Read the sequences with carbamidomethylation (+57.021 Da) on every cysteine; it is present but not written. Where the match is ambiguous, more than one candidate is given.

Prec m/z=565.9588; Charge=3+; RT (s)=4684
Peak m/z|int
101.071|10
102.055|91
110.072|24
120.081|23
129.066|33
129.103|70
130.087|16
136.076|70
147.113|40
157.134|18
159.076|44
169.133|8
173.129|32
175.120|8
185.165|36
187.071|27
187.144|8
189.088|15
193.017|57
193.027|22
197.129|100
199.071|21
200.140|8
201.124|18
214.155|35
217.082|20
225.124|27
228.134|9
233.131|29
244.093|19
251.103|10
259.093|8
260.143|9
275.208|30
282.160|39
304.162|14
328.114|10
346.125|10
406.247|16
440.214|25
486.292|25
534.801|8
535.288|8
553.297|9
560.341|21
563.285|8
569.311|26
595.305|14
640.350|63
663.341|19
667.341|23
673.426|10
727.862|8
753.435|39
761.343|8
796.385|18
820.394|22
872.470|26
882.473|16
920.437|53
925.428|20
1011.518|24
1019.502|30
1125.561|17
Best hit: QIESLNEELAYMKK
P(correct): 0.99
Alternative assignments: n/a
Modifications: none
Elemental formula: C74H122N18O25S
Bonds covered: 11 of 13
Neutral mass: 1694.855 Da
Fragment annotation:
- a1, 101.071
- imm E, 102.055
- y1-H2O, 129.103
- y1-NH3, 130.087
- imm Y, 136.076
- y1, 147.113
- a2, 214.155
- b2-NH3, 225.124
- y2, 275.208
- y3, 406.247
- b4-H2O, 440.214
- b5-H2O, 553.297
- y9++, 563.285
- y4, 569.311
- y5, 640.350
- y11++, 663.341
- b6-H2O, 667.341
- y12++, 727.862
- y6, 753.435
- b7-H2O, 796.385
- y7, 882.473
- b8-H2O, 925.428
- y8, 1011.518
- y9, 1125.561

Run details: This one is from Homo sapiens. Fragment ions were generated by HCD.